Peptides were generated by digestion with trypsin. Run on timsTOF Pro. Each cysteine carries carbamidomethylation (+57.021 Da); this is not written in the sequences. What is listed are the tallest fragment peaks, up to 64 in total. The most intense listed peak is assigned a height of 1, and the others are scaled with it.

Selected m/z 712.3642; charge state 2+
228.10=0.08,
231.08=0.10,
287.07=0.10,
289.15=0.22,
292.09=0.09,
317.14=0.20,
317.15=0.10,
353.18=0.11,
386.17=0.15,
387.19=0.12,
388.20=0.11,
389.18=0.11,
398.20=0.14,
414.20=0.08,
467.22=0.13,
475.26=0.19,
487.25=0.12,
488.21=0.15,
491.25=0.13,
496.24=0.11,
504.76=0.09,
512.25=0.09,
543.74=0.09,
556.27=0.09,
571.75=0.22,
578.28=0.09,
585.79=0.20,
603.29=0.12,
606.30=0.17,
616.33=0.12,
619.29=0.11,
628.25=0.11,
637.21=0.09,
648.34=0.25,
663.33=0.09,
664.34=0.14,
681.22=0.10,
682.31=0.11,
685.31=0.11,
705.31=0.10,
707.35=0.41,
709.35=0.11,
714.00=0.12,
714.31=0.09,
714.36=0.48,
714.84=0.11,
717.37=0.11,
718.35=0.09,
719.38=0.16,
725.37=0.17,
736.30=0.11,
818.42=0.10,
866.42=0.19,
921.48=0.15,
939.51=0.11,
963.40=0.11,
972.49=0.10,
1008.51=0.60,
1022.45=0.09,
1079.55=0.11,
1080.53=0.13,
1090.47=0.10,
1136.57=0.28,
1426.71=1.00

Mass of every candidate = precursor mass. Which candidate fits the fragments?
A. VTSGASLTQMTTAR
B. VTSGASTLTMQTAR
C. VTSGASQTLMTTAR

B, peptide VTSGASTLTMQTAR.

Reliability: almost certain
Peak labels:
317.15 → internal TSGA
398.20 → b5-H2O
475.26 → y4
496.24 → y9-NH3 2+
504.76 → y9 2+
606.30 → y5
707.35 → y6
717.37 → b8
818.42 → b9
921.48 → y8
1008.51 → y9
1079.55 → y10
1136.57 → y11